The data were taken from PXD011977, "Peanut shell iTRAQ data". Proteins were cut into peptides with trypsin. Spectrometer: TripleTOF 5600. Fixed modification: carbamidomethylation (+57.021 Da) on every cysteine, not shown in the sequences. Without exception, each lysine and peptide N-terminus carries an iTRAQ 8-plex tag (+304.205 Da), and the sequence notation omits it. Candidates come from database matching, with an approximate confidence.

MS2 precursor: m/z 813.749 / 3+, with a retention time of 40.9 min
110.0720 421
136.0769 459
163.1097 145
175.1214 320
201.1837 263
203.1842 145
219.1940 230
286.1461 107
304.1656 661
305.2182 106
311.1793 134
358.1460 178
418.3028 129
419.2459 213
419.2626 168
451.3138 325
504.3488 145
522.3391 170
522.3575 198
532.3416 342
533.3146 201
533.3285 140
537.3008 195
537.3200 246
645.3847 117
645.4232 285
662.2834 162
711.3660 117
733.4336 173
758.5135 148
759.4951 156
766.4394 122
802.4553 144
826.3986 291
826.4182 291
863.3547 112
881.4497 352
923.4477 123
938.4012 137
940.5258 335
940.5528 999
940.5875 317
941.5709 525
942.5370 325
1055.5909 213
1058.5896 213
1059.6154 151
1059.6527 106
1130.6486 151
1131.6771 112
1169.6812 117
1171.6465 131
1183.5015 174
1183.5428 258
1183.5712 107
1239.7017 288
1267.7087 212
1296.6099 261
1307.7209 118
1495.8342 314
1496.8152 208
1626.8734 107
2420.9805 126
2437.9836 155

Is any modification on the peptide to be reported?
No, nothing to report.

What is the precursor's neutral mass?
Multiplying (m/z − 1.00728) by 3 gives a neutral mass of 2438.225 Da.

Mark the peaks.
{"y1 +K": 451.3138, "y2 +A": 522.3575, "y4 +DE": 766.4394, "y5 +D": 881.4497, "b3 +FMQ": 711.3660, "b4 +D": 826.3986, "b5 +P": 923.4477, "b7 +ME": 1183.5428, "b8 +I": 1296.6099, "Imm-Y": 136.0769}

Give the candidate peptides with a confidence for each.
FMQDPMEIYVDDEAK
Confidence in the match: 99%

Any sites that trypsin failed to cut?
There are none.